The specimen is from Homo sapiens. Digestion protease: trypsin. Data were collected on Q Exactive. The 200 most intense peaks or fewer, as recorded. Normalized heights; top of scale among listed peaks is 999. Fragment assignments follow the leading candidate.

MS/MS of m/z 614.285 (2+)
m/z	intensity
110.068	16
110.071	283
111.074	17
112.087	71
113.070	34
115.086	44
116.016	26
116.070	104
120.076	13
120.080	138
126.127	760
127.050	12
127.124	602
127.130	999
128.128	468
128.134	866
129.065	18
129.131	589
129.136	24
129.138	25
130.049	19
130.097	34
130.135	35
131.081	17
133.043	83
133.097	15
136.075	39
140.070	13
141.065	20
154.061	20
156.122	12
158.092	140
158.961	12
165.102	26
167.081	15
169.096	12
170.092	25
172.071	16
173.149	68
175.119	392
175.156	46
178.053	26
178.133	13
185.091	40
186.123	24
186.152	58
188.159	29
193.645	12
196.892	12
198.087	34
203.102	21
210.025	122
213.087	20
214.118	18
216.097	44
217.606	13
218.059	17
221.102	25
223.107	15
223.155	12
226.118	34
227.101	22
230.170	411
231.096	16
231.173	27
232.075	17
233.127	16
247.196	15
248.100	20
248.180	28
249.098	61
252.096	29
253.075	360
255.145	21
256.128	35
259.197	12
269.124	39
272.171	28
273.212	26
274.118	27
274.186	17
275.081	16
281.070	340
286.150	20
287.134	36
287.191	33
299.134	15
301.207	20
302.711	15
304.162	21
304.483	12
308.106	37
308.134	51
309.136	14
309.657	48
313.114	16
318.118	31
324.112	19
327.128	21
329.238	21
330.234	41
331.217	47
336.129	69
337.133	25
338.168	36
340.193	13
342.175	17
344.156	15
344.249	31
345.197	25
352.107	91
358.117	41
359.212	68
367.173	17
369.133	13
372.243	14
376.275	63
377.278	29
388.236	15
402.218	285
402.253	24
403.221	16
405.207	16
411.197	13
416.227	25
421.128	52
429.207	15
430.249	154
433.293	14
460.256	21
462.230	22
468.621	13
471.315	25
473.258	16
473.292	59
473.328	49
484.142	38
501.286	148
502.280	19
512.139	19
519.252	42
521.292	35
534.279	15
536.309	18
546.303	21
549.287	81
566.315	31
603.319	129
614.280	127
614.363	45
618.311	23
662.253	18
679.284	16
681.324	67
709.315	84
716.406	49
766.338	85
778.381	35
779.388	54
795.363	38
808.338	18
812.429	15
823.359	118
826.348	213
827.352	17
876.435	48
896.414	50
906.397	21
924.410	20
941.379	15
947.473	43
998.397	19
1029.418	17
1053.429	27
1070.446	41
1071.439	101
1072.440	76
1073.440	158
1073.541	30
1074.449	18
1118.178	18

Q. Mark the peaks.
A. y1 175.119 | y2 304.162 | y3 405.207 | y4 462.230 | y5 519.252 | y6 679.284 | y7 826.348 | y8 941.379 | b1 287.191 | b2 402.218 | b3 549.287 | b4 709.315 | b5 766.338 | b6 823.359 | b7 924.410 | y1-17 158.092 | y2-18 286.150 | y2-17 287.134 | y4-17^2+ 223.107 | y6-17 662.253 | y7-18 808.338 | b7-18 906.397 | a1 259.197 | a3 521.292 | a4 681.324 | a6 795.363 | a7 896.414 | parent^2+ 614.280 | internal GGT-18 198.087 | internal GGT 216.097 | internal C(cam)GG 275.081 | imm. R-17 112.087 | imm. F 120.080 | imm. C(cam) 133.043 | intact tag 230.170 | reporter 126.127 | reporter 127.124 | reporter 127.130 | reporter 128.128 | reporter 128.134 | reporter 129.131 | reporter 129.136 | reporter 129.138 | reporter 130.135 | intact tag isotope 231.173 | b2 isotope 403.221 | y7 isotope 827.352

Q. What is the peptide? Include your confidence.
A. {"(tmt)-GDFC(cam)GGTER": "99%"}

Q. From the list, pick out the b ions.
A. b1, b2, b3, b4, b5, b6 and b7.